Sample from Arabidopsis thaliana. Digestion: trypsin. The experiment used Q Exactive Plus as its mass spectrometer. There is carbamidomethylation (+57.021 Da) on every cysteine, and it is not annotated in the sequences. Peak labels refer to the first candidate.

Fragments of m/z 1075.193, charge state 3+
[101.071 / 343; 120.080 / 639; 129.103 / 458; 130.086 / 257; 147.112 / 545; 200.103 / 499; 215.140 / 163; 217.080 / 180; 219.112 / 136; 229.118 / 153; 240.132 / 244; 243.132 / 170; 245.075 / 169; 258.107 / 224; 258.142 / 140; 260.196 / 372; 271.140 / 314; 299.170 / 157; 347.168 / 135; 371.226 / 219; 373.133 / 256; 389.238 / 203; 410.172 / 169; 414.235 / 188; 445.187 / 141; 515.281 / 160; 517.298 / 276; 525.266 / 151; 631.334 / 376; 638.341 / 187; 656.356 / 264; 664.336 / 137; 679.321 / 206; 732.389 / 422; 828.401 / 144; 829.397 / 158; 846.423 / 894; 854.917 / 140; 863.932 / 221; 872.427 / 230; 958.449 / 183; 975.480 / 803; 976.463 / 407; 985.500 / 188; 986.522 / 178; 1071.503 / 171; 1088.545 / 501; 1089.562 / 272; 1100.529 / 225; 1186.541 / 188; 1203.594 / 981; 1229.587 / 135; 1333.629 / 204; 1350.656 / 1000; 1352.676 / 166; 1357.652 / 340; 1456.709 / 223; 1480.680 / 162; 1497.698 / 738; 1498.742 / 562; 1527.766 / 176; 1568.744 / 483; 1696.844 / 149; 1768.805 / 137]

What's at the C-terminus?
Lysine, i.e. K.

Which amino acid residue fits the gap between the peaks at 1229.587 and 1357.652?
The interval measures 128.065 and matches glutamine (Q), residue mass 128.059.

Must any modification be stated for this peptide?
None to report.

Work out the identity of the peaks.
ion	m/z
y1 +K	147.11
y2 +L	260.20
y3 +E	389.24
y4 +Q	517.30
y5 +N	631.33
y6 +T	732.39
y7 +N	846.42
y8 +E	975.48
y9 +L	1088.55
y10 +D	1203.59
y11 +F	1350.66
y12 +F	1497.70
y13 +A	1568.74
y14 +Q	1696.84
b2 +EK	258.14
b4 +GV	414.24
b6 +EL	656.36
b8 +SE	872.43
b9 +L	985.50
b10 +D	1100.53
b11 +E	1229.59
b12 +Q	1357.65
b12++	679.32
b13 +V	1456.71
b14 +A	1527.77
b15++ +Q	828.40
b16++ +A	863.93
y1-H2O	129.10
y1-NH3	130.09
y3-H2O	371.23
y7-NH3	829.40
y8-NH3	958.45
y10-NH3	1186.54
y11-NH3	1333.63
y12-NH3	1480.68
b2-H2O	240.13
b5-H2O	525.27
b6-H2O	638.34
b16-H2O++	854.92
internal-AQ	200.10
internal-EL-CO	215.14
internal-SE	217.08
internal-AF	219.11
internal-VE	229.12
internal-EL	243.13
internal-DE	245.08
internal-EQ	258.11
internal-AQA	271.14
internal-QVA	299.17
internal-QAF	347.17
internal-DEQ	373.13
internal-FFD	410.17
internal-SELD	445.19
imm Q	101.07
imm F	120.08

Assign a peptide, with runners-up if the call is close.
EKGVELSELDEQVAQAFFDLENTNQELK
Match confidence: 99%

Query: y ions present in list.
y1, y2, y3, y4, y5, y6, y7, y8, y9, y10, y11, y12, y13 and y14.

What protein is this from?
Small ribosomal subunit protein eS7z (RPS7A, Q9C514), residues 11 to 38.